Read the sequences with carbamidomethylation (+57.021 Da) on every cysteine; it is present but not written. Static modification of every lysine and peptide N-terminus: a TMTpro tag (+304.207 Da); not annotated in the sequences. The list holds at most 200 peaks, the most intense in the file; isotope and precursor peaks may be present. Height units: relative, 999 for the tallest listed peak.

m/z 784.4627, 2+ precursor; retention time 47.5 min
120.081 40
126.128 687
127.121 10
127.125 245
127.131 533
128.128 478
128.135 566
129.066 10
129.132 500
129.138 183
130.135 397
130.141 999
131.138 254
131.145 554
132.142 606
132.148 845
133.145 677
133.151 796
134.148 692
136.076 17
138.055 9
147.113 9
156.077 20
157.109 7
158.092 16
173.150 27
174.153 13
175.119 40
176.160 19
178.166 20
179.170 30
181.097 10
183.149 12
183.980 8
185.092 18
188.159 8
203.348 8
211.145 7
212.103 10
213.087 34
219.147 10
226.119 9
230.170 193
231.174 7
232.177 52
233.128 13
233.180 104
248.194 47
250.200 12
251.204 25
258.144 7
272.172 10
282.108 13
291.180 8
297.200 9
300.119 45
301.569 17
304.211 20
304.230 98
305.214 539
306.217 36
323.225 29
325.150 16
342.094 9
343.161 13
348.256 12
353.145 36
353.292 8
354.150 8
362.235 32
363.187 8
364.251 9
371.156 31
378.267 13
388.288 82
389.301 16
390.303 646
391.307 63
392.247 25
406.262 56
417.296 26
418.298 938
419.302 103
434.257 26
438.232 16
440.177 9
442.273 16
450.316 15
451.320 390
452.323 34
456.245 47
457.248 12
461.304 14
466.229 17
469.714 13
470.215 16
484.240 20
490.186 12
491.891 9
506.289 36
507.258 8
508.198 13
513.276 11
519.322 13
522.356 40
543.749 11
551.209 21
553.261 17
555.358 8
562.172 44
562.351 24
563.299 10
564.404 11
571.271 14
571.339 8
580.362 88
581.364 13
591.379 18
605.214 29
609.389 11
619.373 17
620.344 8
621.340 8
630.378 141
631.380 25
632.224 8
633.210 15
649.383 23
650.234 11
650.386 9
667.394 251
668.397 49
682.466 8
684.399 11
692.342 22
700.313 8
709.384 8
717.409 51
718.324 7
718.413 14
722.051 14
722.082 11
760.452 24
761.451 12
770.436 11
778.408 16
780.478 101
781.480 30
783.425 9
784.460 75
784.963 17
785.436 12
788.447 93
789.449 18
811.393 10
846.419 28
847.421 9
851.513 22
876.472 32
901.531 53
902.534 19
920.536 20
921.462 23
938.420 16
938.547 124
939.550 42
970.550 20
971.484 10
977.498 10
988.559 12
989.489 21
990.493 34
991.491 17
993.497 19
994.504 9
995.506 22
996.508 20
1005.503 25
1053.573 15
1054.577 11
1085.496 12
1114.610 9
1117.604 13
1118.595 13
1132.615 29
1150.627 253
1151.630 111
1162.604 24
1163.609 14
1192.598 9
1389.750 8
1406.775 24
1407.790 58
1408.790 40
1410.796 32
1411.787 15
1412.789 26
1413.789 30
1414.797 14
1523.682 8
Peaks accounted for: 126.128: reporter; 127.121: reporter; 127.125: reporter; 127.131: reporter; 128.128: reporter; 128.135: reporter; 129.132: reporter; 129.138: reporter; 130.135: reporter; 130.141: reporter; 131.138: reporter; 131.145: reporter; 132.142: reporter; 132.148: reporter; 133.145: reporter; 133.151: reporter; 134.148: reporter; 185.092: int(PD-CO); 213.087: int(PD); 282.108: int(PDS-H2O); 300.119: int(PDS); 305.214: intact tag; 306.217: intact tag M+1; 371.156: int(PDSA); 390.303: a1; 391.307: a1 M+1; 418.298: b1; 419.302: b1 M+1; 451.320: y1; 452.323: y1 M+1; 484.240: int(PDSAL); 562.351: y2-H2O; 571.271: int(PDSALS); 580.362: y2; 581.364: y2 M+1; 630.378: b3; 631.380: b3 M+1; 649.383: y3-H2O; 650.386: y3-H2O M+1; 667.394: y3; 668.397: y3 M+1; 717.409: b4; 718.413: b4 M+1; 760.452: a5; 761.451: a5 M+1; 770.436: b5-H2O; 780.478: y4; 781.480: y4 M+1; 784.460: prec^2; 784.963: prec^2 M+1; 788.447: b5; 789.449: b5 M+1; 851.513: y5; 901.531: b6; 902.534: b6 M+1; 920.536: y6-H2O; 938.547: y6; 939.550: y6 M+1; 970.550: b7-H2O; 988.559: b7; 1053.573: y7; 1054.577: y7 M+1; 1117.604: b8; 1132.615: y8-H2O; 1150.627: y8; 1151.630: y8 M+1
Best match: LPDSALSEK 99%
Molecular formula: C57[13C]14H120N12[15N]4O22 | Precursor mass error: -0.4 ppm | Share of listed intensity explained: 83% | Bond coverage: 8 of 8 | Residues whose order the peaks leave open: none

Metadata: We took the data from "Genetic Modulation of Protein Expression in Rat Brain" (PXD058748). The analysed material came from Rattus norvegicus. Proteins were digested with trypsin. Mass spectrometer Orbitrap Fusion, fragmentation HCD.